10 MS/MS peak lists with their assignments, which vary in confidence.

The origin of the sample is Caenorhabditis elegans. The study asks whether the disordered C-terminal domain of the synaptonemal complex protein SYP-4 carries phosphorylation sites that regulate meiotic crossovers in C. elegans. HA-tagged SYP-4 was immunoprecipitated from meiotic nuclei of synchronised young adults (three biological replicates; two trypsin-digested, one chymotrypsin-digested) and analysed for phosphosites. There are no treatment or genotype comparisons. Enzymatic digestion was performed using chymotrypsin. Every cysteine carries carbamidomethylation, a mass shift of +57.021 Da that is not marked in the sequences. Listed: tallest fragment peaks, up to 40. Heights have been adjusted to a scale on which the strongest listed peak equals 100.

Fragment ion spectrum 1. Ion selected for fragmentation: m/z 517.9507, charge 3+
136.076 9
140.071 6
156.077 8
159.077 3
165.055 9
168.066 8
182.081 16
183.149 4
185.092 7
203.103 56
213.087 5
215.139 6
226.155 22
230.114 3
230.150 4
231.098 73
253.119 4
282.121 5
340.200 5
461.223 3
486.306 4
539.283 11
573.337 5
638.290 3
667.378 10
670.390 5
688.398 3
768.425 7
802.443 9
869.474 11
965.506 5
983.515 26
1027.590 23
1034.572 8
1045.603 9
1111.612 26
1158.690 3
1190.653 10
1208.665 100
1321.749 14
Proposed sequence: TEIPKNTTKKTGAY
Posterior probability: 0.99
Species: Caenorhabditis elegans
Peaks accounted for:
136.076 9 immonium Y
140.071 6 none
156.077 8 none
159.077 3 int. TG
165.055 9 none
168.066 8 none
182.081 16 y1
183.149 4 none
185.092 7 none
203.103 56 a2
213.087 5 b2-H2O
215.139 6 none
226.155 22 int. PK
230.114 3 int. TGA
230.150 4 int. TK
231.098 73 b2
253.119 4 y2
282.121 5 none
340.200 5 int. PKN
461.223 3 none
486.306 4 none
539.283 11 y5
573.337 5 none
638.290 3 none
667.378 10 y6
670.390 5 int. PKNTTK
688.398 3 none
768.425 7 y7
802.443 9 none
869.474 11 y8
965.506 5 y9-H2O
983.515 26 y9
1027.590 23 none
1034.572 8 none
1045.603 9 none
1111.612 26 y10
1158.690 3 none
1190.653 10 y11-H2O
1208.665 100 y11
1321.749 14 y12

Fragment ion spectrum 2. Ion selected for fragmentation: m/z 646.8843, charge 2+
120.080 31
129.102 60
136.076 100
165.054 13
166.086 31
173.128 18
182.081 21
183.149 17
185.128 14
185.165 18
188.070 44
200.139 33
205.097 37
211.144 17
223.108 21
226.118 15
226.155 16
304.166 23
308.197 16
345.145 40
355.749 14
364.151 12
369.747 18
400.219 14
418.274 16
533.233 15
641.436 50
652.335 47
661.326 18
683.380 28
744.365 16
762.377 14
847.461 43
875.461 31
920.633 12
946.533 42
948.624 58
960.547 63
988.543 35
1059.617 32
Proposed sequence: KKTVALPPIYY
Posterior probability: 0.99
Species: Caenorhabditis elegans
Peaks accounted for:
120.080 31 none
129.102 60 none
136.076 100 immonium Y
165.054 13 none
166.086 31 none
173.128 18 none
182.081 21 y1
183.149 17 none
185.128 14 none
185.165 18 none
188.070 44 none
200.139 33 none
205.097 37 none
211.144 17 none
223.108 21 none
226.118 15 none
226.155 16 none
304.166 23 none
308.197 16 int. LPP
345.145 40 y2
355.749 14 none
364.151 12 none
369.747 18 b7++
400.219 14 none
418.274 16 b8++
533.233 15 none
641.436 50 b6
652.335 47 y5
661.326 18 none
683.380 28 none
744.365 16 none
762.377 14 none
847.461 43 none
875.461 31 none
920.633 12 a9
946.533 42 none
948.624 58 b9
960.547 63 none
988.543 35 none
1059.617 32 none

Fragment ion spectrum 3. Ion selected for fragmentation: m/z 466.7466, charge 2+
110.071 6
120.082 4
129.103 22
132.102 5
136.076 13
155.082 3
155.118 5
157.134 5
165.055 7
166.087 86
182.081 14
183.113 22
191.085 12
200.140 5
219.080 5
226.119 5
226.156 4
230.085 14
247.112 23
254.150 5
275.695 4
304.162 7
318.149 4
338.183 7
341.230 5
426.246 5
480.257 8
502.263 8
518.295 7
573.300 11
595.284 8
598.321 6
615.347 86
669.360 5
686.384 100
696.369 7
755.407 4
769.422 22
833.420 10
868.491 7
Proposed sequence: VM[+15.9949]APTREL
Posterior probability: 0.99
Species: Caenorhabditis elegans
Peaks accounted for:
110.071 6 none
120.082 4 none
129.103 22 none
132.102 5 y1
136.076 13 none
155.082 3 none
155.118 5 none
157.134 5 none
165.055 7 none
166.087 86 none
182.081 14 none
183.113 22 b2-CH4SO
191.085 12 int. M[+15.9949]A-CO
200.140 5 none
219.080 5 int. M[+15.9949]A
226.119 5 none
226.156 4 none
230.085 14 none
247.112 23 b2
254.150 5 b3-CH4SO
275.695 4 none
304.162 7 none
318.149 4 b3
338.183 7 none
341.230 5 none
426.246 5 int. APTR
480.257 8 none
502.263 8 none
518.295 7 y4
573.300 11 none
595.284 8 none
598.321 6 y5-NH3
615.347 86 y5
669.360 5 y6-NH3
686.384 100 y6
696.369 7 none
755.407 4 none
769.422 22 y7-CH4SO
833.420 10 y7
868.491 7 none

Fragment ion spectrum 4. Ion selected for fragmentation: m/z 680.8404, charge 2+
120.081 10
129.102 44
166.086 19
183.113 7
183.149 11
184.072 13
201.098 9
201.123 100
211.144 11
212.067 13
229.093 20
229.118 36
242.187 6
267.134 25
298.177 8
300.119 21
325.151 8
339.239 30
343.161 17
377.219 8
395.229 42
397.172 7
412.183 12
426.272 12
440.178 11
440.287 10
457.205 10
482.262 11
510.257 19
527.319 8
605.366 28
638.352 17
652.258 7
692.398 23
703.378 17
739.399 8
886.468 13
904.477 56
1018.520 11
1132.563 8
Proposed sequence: DLNNPDSPIKTF
Posterior probability: 0.99
Species: Caenorhabditis elegans
Peaks accounted for:
120.081 10 immonium F
129.102 44 none
166.086 19 y1
183.113 7 none
183.149 11 int. PI-CO
184.072 13 none
201.098 9 int. NN-CO
201.123 100 a2
211.144 11 int. PI
212.067 13 none
229.093 20 int. NN
229.118 36 b2
242.187 6 int. IK
267.134 25 y2
298.177 8 int. SPI
300.119 21 int. PDS
325.151 8 b3-H2O
339.239 30 int. PIK
343.161 17 b3
377.219 8 y3-H2O
395.229 42 y3
397.172 7 int. PDSP
412.183 12 none
426.272 12 int. SPIK
440.178 11 b4-NH3
440.287 10 int. PIKT
457.205 10 b4
482.262 11 none
510.257 19 int. PDSPI
527.319 8 none
605.366 28 y5
638.352 17 int. PDSPIK
652.258 7 b6-NH3
692.398 23 y6
703.378 17 none
739.399 8 none
886.468 13 y8-H2O
904.477 56 y8
1018.520 11 y9
1132.563 8 y10

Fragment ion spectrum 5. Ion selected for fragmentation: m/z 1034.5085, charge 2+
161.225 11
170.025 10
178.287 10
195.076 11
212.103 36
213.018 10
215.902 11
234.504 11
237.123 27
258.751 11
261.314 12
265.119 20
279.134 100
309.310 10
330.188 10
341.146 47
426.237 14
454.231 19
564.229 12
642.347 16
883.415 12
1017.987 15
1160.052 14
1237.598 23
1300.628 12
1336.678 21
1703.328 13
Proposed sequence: TYETSIAVDKEVPNELPY
Posterior probability: 0.60
Alternatives: anything else [0.40]
Peaks accounted for:
161.225 11 none
170.025 10 none
178.287 10 none
195.076 11 none
212.103 36 none
213.018 10 none
215.902 11 none
234.504 11 none
237.123 27 a2
258.751 11 none
261.314 12 none
265.119 20 b2
279.134 100 y2
309.310 10 none
330.188 10 none
341.146 47 int. PNE
426.237 14 none
454.231 19 int. PNEL
564.229 12 b5-H2O
642.347 16 none
883.415 12 none
1017.987 15 none
1160.052 14 none
1237.598 23 b11
1300.628 12 none
1336.678 21 b12
1703.328 13 none

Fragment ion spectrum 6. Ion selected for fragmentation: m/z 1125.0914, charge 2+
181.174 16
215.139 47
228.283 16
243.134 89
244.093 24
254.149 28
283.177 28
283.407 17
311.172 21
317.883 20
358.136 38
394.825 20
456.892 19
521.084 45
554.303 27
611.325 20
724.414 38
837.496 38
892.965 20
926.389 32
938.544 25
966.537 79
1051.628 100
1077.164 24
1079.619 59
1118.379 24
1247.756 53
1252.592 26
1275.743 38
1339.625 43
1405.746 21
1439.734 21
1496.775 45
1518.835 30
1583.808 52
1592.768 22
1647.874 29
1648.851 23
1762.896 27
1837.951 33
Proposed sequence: IELGPGVSGRIPVNEENQDLL
Posterior probability: 0.90
Species: Caenorhabditis elegans
Peaks accounted for:
181.174 16 none
215.139 47 a2
228.283 16 none
243.134 89 b2
244.093 24 none
254.149 28 int. PGV
283.177 28 none
283.407 17 none
311.172 21 int. PVN
317.883 20 none
358.136 38 int. NQD
394.825 20 none
456.892 19 none
521.084 45 none
554.303 27 int. PGVSGR
611.325 20 none
724.414 38 none
837.496 38 none
892.965 20 none
926.389 32 none
938.544 25 a10
966.537 79 b10
1051.628 100 a11
1077.164 24 none
1079.619 59 b11
1118.379 24 none
1247.756 53 a13
1252.592 26 none
1275.743 38 b13
1339.625 43 none
1405.746 21 none
1439.734 21 none
1496.775 45 y13
1518.835 30 b15
1583.808 52 y14
1592.768 22 none
1647.874 29 b16
1648.851 23 none
1762.896 27 none
1837.951 33 none

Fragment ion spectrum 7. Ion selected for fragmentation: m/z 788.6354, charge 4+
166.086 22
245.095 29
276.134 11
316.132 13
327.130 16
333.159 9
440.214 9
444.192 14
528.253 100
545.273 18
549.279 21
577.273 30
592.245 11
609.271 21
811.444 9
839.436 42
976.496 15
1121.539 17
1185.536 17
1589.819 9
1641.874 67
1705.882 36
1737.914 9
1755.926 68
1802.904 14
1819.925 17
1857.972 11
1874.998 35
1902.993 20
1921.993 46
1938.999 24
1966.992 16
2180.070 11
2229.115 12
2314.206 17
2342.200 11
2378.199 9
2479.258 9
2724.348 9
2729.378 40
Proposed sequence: NARADLPTHVVRM[+15.9949]LDNFPDNLHPM[+15.9949]AQF
Posterior probability: 0.90
Species: Caenorhabditis elegans
Peaks accounted for:
166.086 22 y1
245.095 29 none
276.134 11 y2-H2O
316.132 13 int. PM[+15.9949]A
327.130 16 int. PDN
333.159 9 none
440.214 9 int. PDNL
444.192 14 int. PM[+15.9949]AQ
528.253 100 b5
545.273 18 y5-CH4SO
549.279 21 none
577.273 30 int. PDNLH
592.245 11 y5-NH3
609.271 21 y5
811.444 9 a8
839.436 42 b8
976.496 15 b9
1121.539 17 y10-CH4SO
1185.536 17 y10
1589.819 9 none
1641.874 67 b15-CH4SO
1705.882 36 b15
1737.914 9 none
1755.926 68 b16-CH4SO
1802.904 14 b16-NH3
1819.925 17 b16
1857.972 11 none
1874.998 35 none
1902.993 20 b17-CH4SO
1921.993 46 none
1938.999 24 a17
1966.992 16 b17
2180.070 11 none
2229.115 12 b20-CH4SO
2314.206 17 none
2342.200 11 b21-CH4SO
2378.199 9 none
2479.258 9 b22-CH4SO
2724.348 9 none
2729.378 40 none

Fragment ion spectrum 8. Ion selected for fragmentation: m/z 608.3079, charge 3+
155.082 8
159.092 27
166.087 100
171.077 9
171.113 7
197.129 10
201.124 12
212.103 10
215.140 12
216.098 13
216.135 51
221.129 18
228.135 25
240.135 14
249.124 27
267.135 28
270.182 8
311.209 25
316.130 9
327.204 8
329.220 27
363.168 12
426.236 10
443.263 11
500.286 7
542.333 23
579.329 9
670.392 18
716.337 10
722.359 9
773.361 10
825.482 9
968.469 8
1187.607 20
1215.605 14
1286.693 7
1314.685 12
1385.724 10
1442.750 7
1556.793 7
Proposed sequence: SKLNVQKSNWEAGNTF
Posterior probability: 0.99
Peaks accounted for:
155.082 8 none
159.092 27 immonium W
166.087 100 y1
171.077 9 none
171.113 7 none
197.129 10 none
201.124 12 none
212.103 10 none
215.140 12 none
216.098 13 int. NT
216.135 51 b2
221.129 18 none
228.135 25 int. LN
240.135 14 none
249.124 27 y2-H2O
267.135 28 y2
270.182 8 none
311.209 25 b3-H2O
316.130 9 int. WE
327.204 8 int. LNV
329.220 27 b3
363.168 12 y3-H2O
426.236 10 b4-NH3
443.263 11 b4
500.286 7 b9++
542.333 23 b5
579.329 9 none
670.392 18 b6
716.337 10 none
722.359 9 none
773.361 10 none
825.482 9 none
968.469 8 none
1187.607 20 none
1215.605 14 none
1286.693 7 a11
1314.685 12 b11
1385.724 10 b12
1442.750 7 b13
1556.793 7 b14

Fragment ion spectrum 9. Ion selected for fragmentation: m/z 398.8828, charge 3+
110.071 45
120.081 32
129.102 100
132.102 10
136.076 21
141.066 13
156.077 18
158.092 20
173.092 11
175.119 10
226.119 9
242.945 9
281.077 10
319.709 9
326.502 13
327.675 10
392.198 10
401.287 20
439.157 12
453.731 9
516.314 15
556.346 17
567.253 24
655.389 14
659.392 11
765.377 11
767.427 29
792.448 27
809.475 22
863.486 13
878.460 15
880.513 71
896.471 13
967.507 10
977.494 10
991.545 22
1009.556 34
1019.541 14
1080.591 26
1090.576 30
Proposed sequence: NAEAHRDRIL
Posterior probability: 0.99
Species: Caenorhabditis elegans
Peaks accounted for:
110.071 45 immonium H
120.081 32 none
129.102 100 none
132.102 10 y1
136.076 21 none
141.066 13 none
156.077 18 none
158.092 20 a2
173.092 11 none
175.119 10 none
226.119 9 none
242.945 9 none
281.077 10 none
319.709 9 none
326.502 13 none
327.675 10 none
392.198 10 none
401.287 20 y3
439.157 12 none
453.731 9 none
516.314 15 y4
556.346 17 none
567.253 24 none
655.389 14 y5-NH3
659.392 11 none
765.377 11 none
767.427 29 none
792.448 27 y6-NH3
809.475 22 y6
863.486 13 y7-NH3
878.460 15 none
880.513 71 y7
896.471 13 none
967.507 10 none
977.494 10 none
991.545 22 y8-H2O
1009.556 34 y8
1019.541 14 none
1080.591 26 y9
1090.576 30 none

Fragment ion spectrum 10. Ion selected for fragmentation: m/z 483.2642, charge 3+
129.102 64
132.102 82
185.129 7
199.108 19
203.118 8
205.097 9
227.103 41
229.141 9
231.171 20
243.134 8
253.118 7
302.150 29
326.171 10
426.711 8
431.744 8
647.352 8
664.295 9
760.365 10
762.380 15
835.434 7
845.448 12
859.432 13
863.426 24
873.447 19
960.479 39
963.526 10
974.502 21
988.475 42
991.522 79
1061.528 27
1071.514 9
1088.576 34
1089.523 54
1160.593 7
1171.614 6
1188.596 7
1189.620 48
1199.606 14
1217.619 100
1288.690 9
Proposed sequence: KTDLTRFEPEVL
Posterior probability: 0.90
Species: Caenorhabditis elegans
Peaks accounted for:
129.102 64 none
132.102 82 y1
185.129 7 none
199.108 19 none
203.118 8 none
205.097 9 none
227.103 41 none
229.141 9 none
231.171 20 y2
243.134 8 none
253.118 7 none
302.150 29 none
326.171 10 int. PEV
426.711 8 none
431.744 8 b7++
647.352 8 none
664.295 9 none
760.365 10 none
762.380 15 none
835.434 7 none
845.448 12 b7-NH3
859.432 13 none
863.426 24 none
873.447 19 none
960.479 39 none
963.526 10 a8
974.502 21 b8-NH3
988.475 42 none
991.522 79 b8
1061.528 27 none
1071.514 9 none
1088.576 34 b9
1089.523 54 none
1160.593 7 none
1171.614 6 none
1188.596 7 none
1189.620 48 a10
1199.606 14 b10-H2O
1217.619 100 b10
1288.690 9 none